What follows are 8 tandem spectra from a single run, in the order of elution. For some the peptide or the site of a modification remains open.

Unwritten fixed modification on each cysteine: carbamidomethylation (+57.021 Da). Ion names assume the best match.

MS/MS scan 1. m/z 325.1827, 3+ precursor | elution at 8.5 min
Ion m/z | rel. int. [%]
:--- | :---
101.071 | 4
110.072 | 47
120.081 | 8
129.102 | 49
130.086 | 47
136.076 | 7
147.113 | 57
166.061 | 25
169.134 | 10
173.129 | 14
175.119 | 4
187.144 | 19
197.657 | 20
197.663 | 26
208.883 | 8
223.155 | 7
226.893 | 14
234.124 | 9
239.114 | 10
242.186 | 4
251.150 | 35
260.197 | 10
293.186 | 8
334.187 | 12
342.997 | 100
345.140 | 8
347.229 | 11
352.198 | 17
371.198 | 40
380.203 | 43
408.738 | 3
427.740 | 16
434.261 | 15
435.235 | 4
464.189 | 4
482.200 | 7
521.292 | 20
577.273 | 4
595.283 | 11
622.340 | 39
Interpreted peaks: y1 147.113 | y2 260.197 | y3 347.229 | y4 434.261 | y5 521.292 | y6 622.340 | y7++ 380.203 | b3 352.198 | y1-H2O 129.102 | y1-NH3 130.086 | y2-H2O 242.186 | y7-H2O++ 371.198 | y8-H2O++ 427.740 | b3-H2O 334.187 | b4-H2O 435.235 | a2 187.144 | IH-CO internal 223.155 | HT internal 239.114 | IH internal 251.150 | imm H 110.072
Peptide matches:
1. TIHTSSSIK [99%]
Monoisotopic mass: 972.5240 Da; Measured neutral mass: 972.526 Da

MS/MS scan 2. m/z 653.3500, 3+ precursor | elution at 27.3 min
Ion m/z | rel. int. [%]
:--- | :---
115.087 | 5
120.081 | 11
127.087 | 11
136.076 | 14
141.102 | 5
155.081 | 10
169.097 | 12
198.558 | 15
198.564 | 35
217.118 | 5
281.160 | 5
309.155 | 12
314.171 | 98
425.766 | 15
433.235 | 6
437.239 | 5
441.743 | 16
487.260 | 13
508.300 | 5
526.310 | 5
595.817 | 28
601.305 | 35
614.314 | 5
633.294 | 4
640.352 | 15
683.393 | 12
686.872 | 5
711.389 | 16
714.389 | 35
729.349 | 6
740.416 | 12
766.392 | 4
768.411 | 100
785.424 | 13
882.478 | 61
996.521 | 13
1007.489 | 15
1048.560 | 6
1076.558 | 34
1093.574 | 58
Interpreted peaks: y5 487.260 | y6 601.305 | y7 714.389 | y8 785.424 | y9 882.478 | y9++ 441.743 | y10 996.521 | y11 1093.574 | y12++ 595.817 | b5 526.310 | b7 640.352 | b8 711.389 | b9 768.411 | b10++ 433.235 | b12 1076.558 | b5-H2O 508.300 | b14-NH3++ 614.314 | a8 683.393 | a9 740.416 | a12 1048.560 | GP-CO internal 127.087 | PA-CO internal 141.102 | GP internal 155.081 | PA internal 169.097 | PPN internal 309.155
Peptide matches:
1. ARQAVGGAGPPNPAINGSAPR [99%]
Monoisotopic mass: 1957.0242 Da; Measured neutral mass: 1957.028 Da

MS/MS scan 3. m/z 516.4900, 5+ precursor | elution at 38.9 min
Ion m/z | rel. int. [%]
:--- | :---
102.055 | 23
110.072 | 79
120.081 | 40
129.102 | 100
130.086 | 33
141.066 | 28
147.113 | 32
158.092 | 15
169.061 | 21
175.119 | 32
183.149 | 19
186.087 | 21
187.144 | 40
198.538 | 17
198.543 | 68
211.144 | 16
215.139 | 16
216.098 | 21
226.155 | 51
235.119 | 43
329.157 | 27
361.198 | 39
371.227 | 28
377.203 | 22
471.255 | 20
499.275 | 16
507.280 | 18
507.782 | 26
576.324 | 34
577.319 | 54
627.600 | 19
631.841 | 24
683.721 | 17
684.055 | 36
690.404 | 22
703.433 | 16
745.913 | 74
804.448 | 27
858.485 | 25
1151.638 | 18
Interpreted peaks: y1 147.113 | y3 377.203 | y5 577.319 | y6 690.404 | y7 804.448 | y8++ 471.255 | y10 1151.638 | y10++ 576.324 | y13++ 745.913 | y15++ 858.485 | y18+++ 683.721 | b2 186.087 | y1-H2O 129.102 | y1-NH3 130.086 | y11-H2O++ 631.841 | b2-NH3 169.061 | a2 158.092 | PI-CO internal 183.149 | LT-CO internal 187.144 | PI internal 211.144 | LT internal 215.139 | NT internal 216.098 | KP internal 226.155 | PH internal 235.119 | imm E 102.055 | imm H 110.072 | y18+++ M+1 684.055
Peptide matches:
1. ANTNKPHVPKPIEPLHNLSLTEK as its M+1 isotope [85%]
2. none of these [15%]
Monoisotopic mass: 2576.4075 Da; Measured neutral mass: 2577.414 Da (M+1 peak)

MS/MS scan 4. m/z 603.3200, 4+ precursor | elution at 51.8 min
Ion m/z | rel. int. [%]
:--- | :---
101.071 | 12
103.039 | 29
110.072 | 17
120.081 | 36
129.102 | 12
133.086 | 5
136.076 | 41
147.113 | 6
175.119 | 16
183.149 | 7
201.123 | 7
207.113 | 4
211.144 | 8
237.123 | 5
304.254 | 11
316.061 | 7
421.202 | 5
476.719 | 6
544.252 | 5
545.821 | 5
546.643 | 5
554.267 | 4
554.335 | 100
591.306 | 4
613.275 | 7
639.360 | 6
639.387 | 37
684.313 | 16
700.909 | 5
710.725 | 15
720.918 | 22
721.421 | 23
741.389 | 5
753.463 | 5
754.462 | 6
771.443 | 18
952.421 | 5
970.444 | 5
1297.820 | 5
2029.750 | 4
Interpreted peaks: y1 175.119 | y9++ 554.335 | y11++ 639.387 | y12++ 720.918 | y13++ 771.443 | b5 613.275 | b6 684.313 | b9 970.444 | y5-NH3 639.360 | y9-NH3++ 545.821 | b9-H2O++ 476.719 | PL-CO internal 183.149 | SL internal 201.123 | PL internal 211.144 | imm Q 101.071 | imm H 110.072 | imm Y 136.076 | y12++ M+1 721.421
Peptide matches:
1. M(ox)QHSLAGQTYAVPLIQPDLRR [90%]
Monoisotopic mass: 2409.2587 Da; Measured neutral mass: 2409.251 Da

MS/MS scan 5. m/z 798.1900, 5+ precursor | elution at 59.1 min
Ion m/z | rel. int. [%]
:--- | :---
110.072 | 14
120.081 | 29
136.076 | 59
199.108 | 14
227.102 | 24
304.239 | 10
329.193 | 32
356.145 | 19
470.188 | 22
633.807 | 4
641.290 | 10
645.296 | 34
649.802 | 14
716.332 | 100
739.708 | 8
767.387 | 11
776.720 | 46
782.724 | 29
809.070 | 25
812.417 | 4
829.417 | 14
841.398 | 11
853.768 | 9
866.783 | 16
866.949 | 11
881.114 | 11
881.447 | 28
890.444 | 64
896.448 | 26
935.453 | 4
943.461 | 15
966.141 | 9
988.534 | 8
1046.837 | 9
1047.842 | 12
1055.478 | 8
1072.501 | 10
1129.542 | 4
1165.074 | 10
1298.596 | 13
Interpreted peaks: y3 329.193 | y6 645.296 | y7 716.332 | y8 829.417 | y9 943.461 | y10 1072.501 | y12 1298.596 | y12++ 649.802 | b2 227.102 | y10-NH3 1055.478 | y12-NH3++ 641.290 | a2 199.108 | PEE internal 356.145 | PEEN internal 470.188 | imm H 110.072 | imm F 120.081
Peptide matches:
1. EPGPHALGM(ox)SGLHGPNFPGPRGPAPPFPEENIASNDGPR [90%]
Monoisotopic mass: 3985.8918 Da; Measured neutral mass: 3985.914 Da

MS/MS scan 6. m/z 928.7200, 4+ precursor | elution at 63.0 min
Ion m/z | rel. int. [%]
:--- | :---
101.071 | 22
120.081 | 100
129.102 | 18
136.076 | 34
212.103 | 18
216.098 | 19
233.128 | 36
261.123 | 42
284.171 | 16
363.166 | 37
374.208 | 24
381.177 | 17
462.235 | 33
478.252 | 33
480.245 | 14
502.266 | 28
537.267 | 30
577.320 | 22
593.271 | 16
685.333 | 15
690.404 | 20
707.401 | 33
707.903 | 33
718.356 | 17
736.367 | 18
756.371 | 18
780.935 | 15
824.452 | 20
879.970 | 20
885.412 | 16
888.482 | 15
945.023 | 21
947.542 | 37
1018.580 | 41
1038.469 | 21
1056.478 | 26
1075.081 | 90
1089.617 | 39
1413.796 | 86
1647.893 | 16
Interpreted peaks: y2 284.171 | y4 478.252 | y5 577.320 | y6 690.404 | y9 947.542 | y10 1018.580 | y11 1089.617 | y14 1413.796 | y14++ 707.401 | y15++ 780.935 | y16 1647.893 | y16++ 824.452 | y17++ 888.482 | y18++ 945.023 | y20++ 1075.081 | b7 685.333 | b8 756.371 | b9 885.412 | b11 1056.478 | y1-H2O 129.102 | y17-NH3++ 879.970 | b4-NH3 381.177 | b5-NH3 480.245 | b6-NH3 537.267 | b11-H2O 1038.469 | a1 101.071 | PN internal 212.103 | SQ internal 216.098 | PY-CO internal 233.128 | PY internal 261.123 | QSF internal 363.166 | PYL internal 374.208 | QPYL internal 502.266 | PYLQSF internal 736.367 | imm F 120.081 | imm Y 136.076 | y14++ M+1 707.903
Peptide matches:
1. QPATVGMAEGNFSGSQPYLQSFPNLAAGSLLVGHHK as its M+1 isotope [90%]
Monoisotopic mass: 3709.8311 Da; Measured neutral mass: 3710.851 Da (M+1 peak)

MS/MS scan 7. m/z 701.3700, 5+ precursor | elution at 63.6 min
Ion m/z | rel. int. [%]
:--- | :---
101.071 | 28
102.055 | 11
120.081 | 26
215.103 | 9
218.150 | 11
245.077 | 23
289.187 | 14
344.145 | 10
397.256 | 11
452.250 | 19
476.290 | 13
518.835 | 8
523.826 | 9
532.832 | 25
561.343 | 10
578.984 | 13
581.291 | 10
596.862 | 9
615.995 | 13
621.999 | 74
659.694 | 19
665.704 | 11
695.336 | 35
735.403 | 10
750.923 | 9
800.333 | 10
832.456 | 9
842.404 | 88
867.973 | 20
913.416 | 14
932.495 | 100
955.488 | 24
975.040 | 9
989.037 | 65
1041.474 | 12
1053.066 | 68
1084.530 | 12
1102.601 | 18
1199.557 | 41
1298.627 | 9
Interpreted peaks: y2 218.150 | y3 289.187 | y4 452.250 | y5 581.291 | y6 695.336 | y7 842.404 | y8 955.488 | y9 1084.530 | y10 1199.557 | y11 1298.627 | b7++ 397.256 | b9++ 476.290 | b10++ 532.832 | b11++ 561.343 | b12++ 596.862 | b15++ 750.923 | b16++ 832.456 | b17++ 867.973 | b17+++ 578.984 | b18++ 932.495 | b18+++ 621.999 | b19++ 989.037 | b19+++ 659.694 | b20++ 1053.066 | b21++ 1102.601 | b21+++ 735.403 | b10-H2O++ 523.826 | VD internal 215.103 | DE internal 245.077 | VDE internal 344.145 | imm Q 101.071 | imm E 102.055 | imm F 120.081
Peptide matches:
1. KRGLPQLGTLGAGNHYAEIQVVDEIFNEYAAK as its M+1 isotope [90%]
Monoisotopic mass: 3500.8052 Da; Measured neutral mass: 3501.814 Da (M+1 peak)

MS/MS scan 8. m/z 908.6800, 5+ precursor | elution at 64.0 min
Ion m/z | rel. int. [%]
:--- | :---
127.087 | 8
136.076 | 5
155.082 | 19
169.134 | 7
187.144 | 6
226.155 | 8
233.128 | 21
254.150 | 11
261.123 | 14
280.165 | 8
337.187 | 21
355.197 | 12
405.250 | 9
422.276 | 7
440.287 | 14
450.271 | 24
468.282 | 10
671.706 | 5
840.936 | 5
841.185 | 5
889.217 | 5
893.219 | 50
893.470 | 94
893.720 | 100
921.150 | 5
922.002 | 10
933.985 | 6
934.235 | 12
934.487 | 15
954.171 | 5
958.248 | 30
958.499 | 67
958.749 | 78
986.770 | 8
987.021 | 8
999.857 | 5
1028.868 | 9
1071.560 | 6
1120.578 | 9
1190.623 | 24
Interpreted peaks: y16++ 922.002 | y18+++ 671.706 | y24+++ 921.150 | y25+++ 954.171 | y26+++ 999.857 | y27+++ 1028.868 | y29+++ 1120.578 | y31+++ 1190.623 | imm Y 136.076
Peptide matches:
1. (carb)-AKGPVTIPYPLFQSHVEDLYVEGLPEGIPFRRPSTYGIPR [60%]
2. none of these [40%]
Measured neutral mass: 4538.364 Da

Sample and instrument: The sample material stems from Homo sapiens. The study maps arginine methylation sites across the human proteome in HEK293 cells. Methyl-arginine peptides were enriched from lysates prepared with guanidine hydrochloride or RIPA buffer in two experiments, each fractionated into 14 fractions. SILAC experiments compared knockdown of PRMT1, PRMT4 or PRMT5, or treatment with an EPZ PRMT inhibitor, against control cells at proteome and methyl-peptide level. The sample: strain: HEK293; material: cells; fraction: 09. The peptides result from digestion with trypsin. Dissociation method: HCD.